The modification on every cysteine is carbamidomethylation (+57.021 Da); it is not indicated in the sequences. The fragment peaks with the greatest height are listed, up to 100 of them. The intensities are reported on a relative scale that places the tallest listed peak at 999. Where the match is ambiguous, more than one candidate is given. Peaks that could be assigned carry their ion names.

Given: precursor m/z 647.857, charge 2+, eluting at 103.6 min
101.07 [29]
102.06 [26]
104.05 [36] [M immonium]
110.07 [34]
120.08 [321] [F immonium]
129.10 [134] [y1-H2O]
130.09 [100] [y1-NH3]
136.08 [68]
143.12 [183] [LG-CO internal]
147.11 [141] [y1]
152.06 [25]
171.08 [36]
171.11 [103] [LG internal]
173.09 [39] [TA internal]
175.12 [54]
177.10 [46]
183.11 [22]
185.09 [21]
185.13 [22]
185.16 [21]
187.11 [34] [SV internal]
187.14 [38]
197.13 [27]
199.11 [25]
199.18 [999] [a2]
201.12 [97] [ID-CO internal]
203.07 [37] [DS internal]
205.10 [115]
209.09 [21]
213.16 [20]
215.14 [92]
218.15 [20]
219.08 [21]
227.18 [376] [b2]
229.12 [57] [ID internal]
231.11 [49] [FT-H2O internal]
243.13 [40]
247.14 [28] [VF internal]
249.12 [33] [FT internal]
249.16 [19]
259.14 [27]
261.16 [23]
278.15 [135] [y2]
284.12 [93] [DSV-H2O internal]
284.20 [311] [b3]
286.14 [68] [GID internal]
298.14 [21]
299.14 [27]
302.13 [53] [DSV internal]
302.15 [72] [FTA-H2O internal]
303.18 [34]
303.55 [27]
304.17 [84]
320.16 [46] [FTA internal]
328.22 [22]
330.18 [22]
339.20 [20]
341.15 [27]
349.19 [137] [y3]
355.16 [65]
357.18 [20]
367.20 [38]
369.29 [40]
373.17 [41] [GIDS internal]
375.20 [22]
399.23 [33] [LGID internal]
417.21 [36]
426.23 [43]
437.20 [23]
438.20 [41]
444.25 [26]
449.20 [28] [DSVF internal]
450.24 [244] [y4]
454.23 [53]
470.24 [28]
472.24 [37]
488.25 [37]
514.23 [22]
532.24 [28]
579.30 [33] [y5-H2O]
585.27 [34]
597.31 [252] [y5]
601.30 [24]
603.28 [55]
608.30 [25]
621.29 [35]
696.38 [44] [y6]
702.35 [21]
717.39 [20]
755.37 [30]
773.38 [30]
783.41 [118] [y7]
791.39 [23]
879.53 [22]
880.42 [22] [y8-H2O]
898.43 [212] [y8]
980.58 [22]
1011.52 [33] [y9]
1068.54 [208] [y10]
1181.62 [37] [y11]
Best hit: ILGIDSVFTAMK (prob. 0.99)
PTMs: none
Molecular formula: C59H99N13O17S
Monoisotopic mass: 1293.7003 Da
Explained intensity: 71%
Cleavages seen: 11 of 11
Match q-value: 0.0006
Neutral mass: 1293.699 Da
Order taken from the database: none

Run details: The biological source of the sample is Staphylococcus aureus. Protease: trypsin. Instrument used: Q Exactive HF.